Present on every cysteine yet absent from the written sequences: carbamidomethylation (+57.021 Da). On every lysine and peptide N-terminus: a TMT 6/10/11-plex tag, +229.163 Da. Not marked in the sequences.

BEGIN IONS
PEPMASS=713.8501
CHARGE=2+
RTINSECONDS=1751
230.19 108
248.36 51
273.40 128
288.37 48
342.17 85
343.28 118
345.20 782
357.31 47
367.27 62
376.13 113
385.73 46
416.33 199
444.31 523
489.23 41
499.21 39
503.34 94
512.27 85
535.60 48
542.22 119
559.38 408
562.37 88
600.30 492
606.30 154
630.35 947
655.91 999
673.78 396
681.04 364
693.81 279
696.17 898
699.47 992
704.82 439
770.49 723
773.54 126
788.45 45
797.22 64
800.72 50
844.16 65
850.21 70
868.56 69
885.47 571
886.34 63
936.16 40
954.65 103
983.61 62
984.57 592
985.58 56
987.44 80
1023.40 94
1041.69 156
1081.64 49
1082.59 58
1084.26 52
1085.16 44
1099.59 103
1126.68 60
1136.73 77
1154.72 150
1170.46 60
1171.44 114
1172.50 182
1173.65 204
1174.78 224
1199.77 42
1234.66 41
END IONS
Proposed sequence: DVWS[+79.9663]APSSLR
Match confidence: probable, 95%
Modifications: phosphorylation on S4
Theoretical neutral mass: 1425.6856 Da
Precursor error: +0.0 ppm
Matched intensity: 49%
Bond coverage: 4 of 9
From protein: Ubiquitin carboxyl-terminal hydrolase 43 (USP43, Q70EL4)
Matched peaks: y2 = 288.37, y5 = 559.38, y9 = 1082.59, b1 = 345.20, b2 = 444.31, y3-18 = 357.31, y8-98 = 885.47, y9-98 = 984.57, b5-98 = 770.49, b9-98 = 1154.72, b9-18 = 1234.66, a2 = 416.33, y9^2 or y5-17 = 542.22, y6 or b3 = 630.35, b4-98 or y7-98 = 699.47, precursor-18^2 = 704.82, y8-98 M+1 = 886.34, y9-98 M+1 = 985.58

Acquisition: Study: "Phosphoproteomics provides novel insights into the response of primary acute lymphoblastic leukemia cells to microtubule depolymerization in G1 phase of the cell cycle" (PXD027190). Sampled organism(s): Homo sapiens. Conditions of this sample: strain: ALL-5 primary acute lymphoblastic leukemia cells; material: cells (G1 phase, elutriated); health: acute lymphoblastic leukemia; medium: Iscove's Modified Dulbecco's Medium with supplements; extract: phosphopeptide enriched (TiO2 and Fe-NTA). The proteins had been digested by trypsin. Spectra were acquired on Orbitrap Fusion Lumos. Expect fragment mass errors of up to 0.5 m/z.